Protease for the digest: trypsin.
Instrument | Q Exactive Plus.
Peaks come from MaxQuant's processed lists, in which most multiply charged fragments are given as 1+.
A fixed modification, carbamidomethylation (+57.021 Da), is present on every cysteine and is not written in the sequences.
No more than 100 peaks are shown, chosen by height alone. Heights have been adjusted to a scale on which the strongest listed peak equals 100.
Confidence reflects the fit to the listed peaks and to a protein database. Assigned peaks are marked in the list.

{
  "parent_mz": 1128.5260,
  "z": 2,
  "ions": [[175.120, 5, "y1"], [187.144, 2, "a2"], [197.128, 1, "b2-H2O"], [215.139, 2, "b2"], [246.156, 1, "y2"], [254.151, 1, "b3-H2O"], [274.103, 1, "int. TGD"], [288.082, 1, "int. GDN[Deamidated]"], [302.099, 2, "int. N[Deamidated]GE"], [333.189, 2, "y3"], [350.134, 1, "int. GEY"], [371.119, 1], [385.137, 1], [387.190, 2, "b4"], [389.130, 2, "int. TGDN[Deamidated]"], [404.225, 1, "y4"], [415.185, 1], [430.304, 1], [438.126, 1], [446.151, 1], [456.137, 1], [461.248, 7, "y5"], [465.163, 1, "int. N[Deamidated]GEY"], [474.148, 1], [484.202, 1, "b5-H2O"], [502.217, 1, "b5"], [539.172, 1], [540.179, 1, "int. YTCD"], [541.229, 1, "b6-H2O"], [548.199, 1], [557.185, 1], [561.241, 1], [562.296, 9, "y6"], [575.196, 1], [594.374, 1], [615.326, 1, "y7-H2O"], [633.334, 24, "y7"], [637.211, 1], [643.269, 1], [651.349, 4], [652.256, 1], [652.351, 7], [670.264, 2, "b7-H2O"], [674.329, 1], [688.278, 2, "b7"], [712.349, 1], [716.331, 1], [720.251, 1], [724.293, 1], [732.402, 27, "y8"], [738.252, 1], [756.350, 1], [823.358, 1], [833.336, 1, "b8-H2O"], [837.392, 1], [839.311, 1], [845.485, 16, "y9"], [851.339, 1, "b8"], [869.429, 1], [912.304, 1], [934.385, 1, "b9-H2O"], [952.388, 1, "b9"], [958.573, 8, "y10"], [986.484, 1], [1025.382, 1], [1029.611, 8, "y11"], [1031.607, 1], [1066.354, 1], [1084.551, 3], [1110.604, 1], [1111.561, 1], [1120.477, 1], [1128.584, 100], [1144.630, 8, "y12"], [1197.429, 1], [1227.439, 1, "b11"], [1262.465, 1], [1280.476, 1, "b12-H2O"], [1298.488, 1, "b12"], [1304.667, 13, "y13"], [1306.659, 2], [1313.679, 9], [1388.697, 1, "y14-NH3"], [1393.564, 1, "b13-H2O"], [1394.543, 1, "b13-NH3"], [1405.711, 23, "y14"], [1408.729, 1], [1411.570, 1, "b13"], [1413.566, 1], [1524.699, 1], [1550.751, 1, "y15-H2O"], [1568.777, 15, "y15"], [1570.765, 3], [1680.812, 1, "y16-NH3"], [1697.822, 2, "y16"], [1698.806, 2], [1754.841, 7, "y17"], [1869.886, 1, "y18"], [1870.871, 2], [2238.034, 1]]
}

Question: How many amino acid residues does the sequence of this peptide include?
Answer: A total of 22 residues.

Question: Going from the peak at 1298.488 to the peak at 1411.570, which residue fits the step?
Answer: The gap equals 113.082 and corresponds to leucine or isoleucine (L/I), which has a residue mass of 113.084.

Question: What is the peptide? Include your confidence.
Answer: {"LTGDN[Deamidated]GEYTCDALIVATGASAR": 0.99}